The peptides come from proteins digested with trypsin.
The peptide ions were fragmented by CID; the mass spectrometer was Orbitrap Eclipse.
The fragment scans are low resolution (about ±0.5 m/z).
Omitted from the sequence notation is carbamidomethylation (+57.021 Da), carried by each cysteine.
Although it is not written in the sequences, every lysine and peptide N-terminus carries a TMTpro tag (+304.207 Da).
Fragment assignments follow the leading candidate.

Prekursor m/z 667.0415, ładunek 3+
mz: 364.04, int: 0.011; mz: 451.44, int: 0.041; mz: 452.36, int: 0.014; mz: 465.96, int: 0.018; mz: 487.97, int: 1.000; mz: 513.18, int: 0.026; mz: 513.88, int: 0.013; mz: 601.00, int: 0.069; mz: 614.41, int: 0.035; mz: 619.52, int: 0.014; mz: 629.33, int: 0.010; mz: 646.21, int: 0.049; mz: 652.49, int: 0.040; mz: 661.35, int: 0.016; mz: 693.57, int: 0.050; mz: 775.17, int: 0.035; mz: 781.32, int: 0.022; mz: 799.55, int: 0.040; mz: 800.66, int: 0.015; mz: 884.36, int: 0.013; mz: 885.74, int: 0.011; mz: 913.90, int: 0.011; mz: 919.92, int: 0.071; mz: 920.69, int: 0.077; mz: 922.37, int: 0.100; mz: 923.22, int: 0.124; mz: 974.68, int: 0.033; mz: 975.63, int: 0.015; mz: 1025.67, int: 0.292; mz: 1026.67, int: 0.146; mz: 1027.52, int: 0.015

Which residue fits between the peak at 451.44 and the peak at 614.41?
Measured gap 162.97 versus residue mass 163.06: a match to tyrosine (Y).

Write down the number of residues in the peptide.
It contains 12 residues.

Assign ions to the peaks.
y1	451.44
y2	614.41
y4	799.55
y6	1025.67
b6	974.68
b6++	487.97
b8++	601.00
b10++	693.57
b11++	775.17
y1 isotope	452.36
y4 isotope	800.66
b6 isotope	975.63
y6 isotope	1026.67

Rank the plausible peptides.
RVTTPDPEGQYK
Confidence: firm
Other possibilities: -

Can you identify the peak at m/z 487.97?
m/z 487.97 represents b6++, namely the first 6 residues (RVTTPD), charge 2+.

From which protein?
Chaperone protein ClpB (clpB, A0A5P2BDA5), residues 149 to 160.